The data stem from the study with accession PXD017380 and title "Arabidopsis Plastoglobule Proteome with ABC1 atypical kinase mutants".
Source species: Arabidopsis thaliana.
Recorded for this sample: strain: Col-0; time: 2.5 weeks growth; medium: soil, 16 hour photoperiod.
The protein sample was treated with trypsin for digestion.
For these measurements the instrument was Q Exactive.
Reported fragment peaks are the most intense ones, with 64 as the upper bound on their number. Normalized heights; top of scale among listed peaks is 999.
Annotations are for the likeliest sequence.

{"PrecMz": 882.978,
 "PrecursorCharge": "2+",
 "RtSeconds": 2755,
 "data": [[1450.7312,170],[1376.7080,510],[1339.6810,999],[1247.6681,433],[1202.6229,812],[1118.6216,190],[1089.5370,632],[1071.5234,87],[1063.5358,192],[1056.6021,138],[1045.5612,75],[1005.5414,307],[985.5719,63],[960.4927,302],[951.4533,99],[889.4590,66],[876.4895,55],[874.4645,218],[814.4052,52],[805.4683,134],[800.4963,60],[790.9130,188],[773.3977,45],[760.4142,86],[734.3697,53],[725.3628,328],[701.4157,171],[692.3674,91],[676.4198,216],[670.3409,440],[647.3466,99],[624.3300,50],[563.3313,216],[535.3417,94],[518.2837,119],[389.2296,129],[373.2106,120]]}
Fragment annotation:
* 518.2837 = y4
* 760.4142 = y6 +LE
* 889.4590 = y7 +E
* 960.4927 = y8 +A
* 1089.5370 = y9 +E
* 1202.6229 = y10 +L
* 1339.6810 = y11 +H
* 670.3409 = y11++
* 734.3697 = y12++ +Q
* 790.9130 = y13++ +L
* 563.3313 = b5
* 676.4198 = b6 +L
* 805.4683 = b7 +E
* 876.4895 = b8 +A
* 1005.5414 = b9 +E
* 1118.6216 = b10 +L
* 1247.6681 = b11 +E
* 624.3300 = b11++
* 1376.7080 = b12 +E
* 1071.5234 = y9-H2O
* 1450.7312 = y12-NH3
* 725.3628 = y12-H2O++
* 874.4645 = parent-NH3++
Peptide candidates:
* ALLQHLEAELEELEK | confident, 99%
Modified residues: none; Theoretical neutral mass: 1763.9305 Da; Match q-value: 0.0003; Measured neutral mass: 1763.941 Da